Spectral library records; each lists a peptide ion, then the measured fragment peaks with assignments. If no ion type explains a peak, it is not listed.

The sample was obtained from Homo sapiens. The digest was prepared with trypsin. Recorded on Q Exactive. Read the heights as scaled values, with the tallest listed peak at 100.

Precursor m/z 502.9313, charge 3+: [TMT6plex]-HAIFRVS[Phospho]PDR
• 110.071 ... 37 imm H
• 112.087 ... 24 imm R-NH3
• 120.081 ... 40 imm F
• 158.092 ... 13 y1-NH3
• 175.119 ... 100 y1
• 184.118 ... 8 b1(2+)
• 230.170 ... 72 whole tag
• 273.119 ... 7 y2-NH3
• 339.234 ... 11 a1
• 367.229 ... 46 b1
• 370.172 ... 9 y3-NH3
• 387.198 ... 30 y3
• 410.270 ... 7 a2
• 419.249 ... 7 b5-NH3(2+)
• 427.763 ... 34 b5(2+)
• 438.266 ... 61 b2
• 456.220 ... 12 y4-H3PO4
• 470.271 ... 19 prec-H3PO4(3+)
• 511.808 ... 20 b7-H3PO4(2+)
• 521.792 ... 7 y9-H3PO4(2+)
• 551.350 ... 37 b3
• 555.288 ... 21 y5-H3PO4
• 617.846 ... 7 b9-H3PO4(2+)
• 698.415 ... 10 b4
Certainty: 0.99

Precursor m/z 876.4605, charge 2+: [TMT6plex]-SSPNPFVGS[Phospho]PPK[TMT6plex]
• 120.080 ... 3 imm F
• 167.081 ... 8 internal-SP-H2O
• 185.091 ... 4 internal-SP
• 212.102 ... 10 internal-PN
• 217.133 ... 9 internal-PF-CO
• 230.170 ... 100 whole tag
• 245.127 ... 9 internal-PF
• 289.206 ... 8 a1
• 317.201 ... 27 b1
• 344.196 ... 3 internal-PFV
• 376.239 ... 20 a2
• 376.275 ... 65 y1
• 386.222 ... 8 b2-H2O
• 404.233 ... 38 b2
• 473.293 ... 3 a3
• 473.327 ... 40 y2
• 552.371 ... 5 y3-H2O
• 570.380 ... 64 y3
• 587.333 ... 20 a4
• 615.328 ... 49 b4
• 639.402 ... 9 y4-H3PO4
• 696.423 ... 33 y5-H3PO4
• 712.382 ... 5 b5
• 795.493 ... 5 y6-H3PO4
• 827.471 ... 18 prec-H3PO4(2+)
• 831.453 ... 20 a6
• 859.448 ... 28 b6
• 930.519 ... 7 a7
• 942.559 ... 4 y7-H3PO4
• 958.516 ... 16 b7
• 1015.541 ... 4 b8
• 1039.614 ... 13 y8-H3PO4
• 1084.559 ... 14 b9-H3PO4
• 1250.707 ... 5 y10-H3PO4
Certainty: 0.99

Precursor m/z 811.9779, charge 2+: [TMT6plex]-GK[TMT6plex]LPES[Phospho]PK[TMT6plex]
• 230.170 ... 91 whole tag
• 287.191 ... 4 b1
• 376.275 ... 15 y1
• 473.328 ... 77 y2
• 492.319 ... 3 b5(2+)
• 526.828 ... 7 b6-H3PO4(2+)
• 542.350 ... 18 y3-H3PO4
• 575.356 ... 3 b7-H3PO4(2+)
• 616.454 ... 22 a2
• 644.448 ... 53 b2
• 671.394 ... 4 y4-H3PO4
• 729.537 ... 31 a3
• 757.532 ... 43 b3
• 762.988 ... 100 prec-H3PO4(2+)
• 768.443 ... 30 y5-H3PO4
• 854.583 ... 3 b4
• 881.528 ... 5 y6-H3PO4
• 955.633 ... 10 a5
• 983.626 ... 10 b5
• 1052.648 ... 29 b6-H3PO4
Certainty: 0.99

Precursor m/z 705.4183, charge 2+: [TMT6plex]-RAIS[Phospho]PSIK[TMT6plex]
• 230.170 ... 82 whole tag
• 376.275 ... 30 y1
• 386.271 ... 17 b1
• 429.314 ... 4 a2
• 440.282 ... 7 b2-NH3
• 457.308 ... 7 b2
• 489.358 ... 7 y2
• 542.397 ... 8 a3
• 553.367 ... 6 b3-NH3
• 570.392 ... 4 b3
• 576.390 ... 5 y3
• 639.413 ... 33 b4-H3PO4
• 656.428 ... 100 prec-H3PO4(2+)
• 673.443 ... 27 y4
• 742.466 ... 6 y5-H3PO4
• 855.552 ... 3 y6-H3PO4
• 926.591 ... 9 y7-H3PO4
• 936.584 ... 3 b7-H3PO4
Certainty: 0.99